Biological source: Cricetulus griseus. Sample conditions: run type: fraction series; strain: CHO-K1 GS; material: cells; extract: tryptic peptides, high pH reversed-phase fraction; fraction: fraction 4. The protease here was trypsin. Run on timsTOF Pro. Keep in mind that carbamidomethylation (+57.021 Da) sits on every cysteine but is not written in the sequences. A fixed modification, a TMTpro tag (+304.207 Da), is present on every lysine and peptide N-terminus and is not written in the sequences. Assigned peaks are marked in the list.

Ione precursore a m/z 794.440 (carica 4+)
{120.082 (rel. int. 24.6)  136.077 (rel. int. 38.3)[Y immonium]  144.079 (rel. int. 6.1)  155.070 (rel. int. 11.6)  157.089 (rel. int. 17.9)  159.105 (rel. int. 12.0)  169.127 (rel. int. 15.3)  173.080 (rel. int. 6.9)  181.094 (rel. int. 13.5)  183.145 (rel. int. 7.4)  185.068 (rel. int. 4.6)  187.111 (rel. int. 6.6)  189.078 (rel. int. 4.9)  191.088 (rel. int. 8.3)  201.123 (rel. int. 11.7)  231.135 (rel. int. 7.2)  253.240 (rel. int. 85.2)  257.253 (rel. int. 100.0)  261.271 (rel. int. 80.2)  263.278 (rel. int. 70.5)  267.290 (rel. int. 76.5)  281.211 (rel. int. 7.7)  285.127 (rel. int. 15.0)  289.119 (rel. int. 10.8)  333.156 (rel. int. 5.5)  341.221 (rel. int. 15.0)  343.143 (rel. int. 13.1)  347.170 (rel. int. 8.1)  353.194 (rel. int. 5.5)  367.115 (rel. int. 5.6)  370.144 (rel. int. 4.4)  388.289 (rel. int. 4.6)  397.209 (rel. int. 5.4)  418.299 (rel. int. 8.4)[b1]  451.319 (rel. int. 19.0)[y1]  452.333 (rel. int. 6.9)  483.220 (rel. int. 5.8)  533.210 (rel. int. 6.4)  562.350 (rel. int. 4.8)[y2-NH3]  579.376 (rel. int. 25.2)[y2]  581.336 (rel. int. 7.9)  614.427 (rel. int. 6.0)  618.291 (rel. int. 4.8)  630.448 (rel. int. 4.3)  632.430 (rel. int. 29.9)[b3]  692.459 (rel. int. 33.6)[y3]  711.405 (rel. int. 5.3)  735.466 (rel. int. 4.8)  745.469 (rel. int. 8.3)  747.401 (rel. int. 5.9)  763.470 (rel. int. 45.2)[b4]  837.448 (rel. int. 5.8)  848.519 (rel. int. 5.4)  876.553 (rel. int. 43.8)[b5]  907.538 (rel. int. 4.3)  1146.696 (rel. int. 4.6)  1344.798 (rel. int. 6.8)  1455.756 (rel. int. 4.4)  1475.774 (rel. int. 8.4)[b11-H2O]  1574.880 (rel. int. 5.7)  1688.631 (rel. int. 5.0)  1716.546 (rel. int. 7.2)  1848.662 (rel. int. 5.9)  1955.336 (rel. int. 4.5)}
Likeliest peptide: IITMLPTSMNSVEVYSGANGILQK (confidence 90%)
Chemical formula: C128[13C]14H238N30[15N]4O42S2
Stretches of unproven order: I2-T3, P6-I21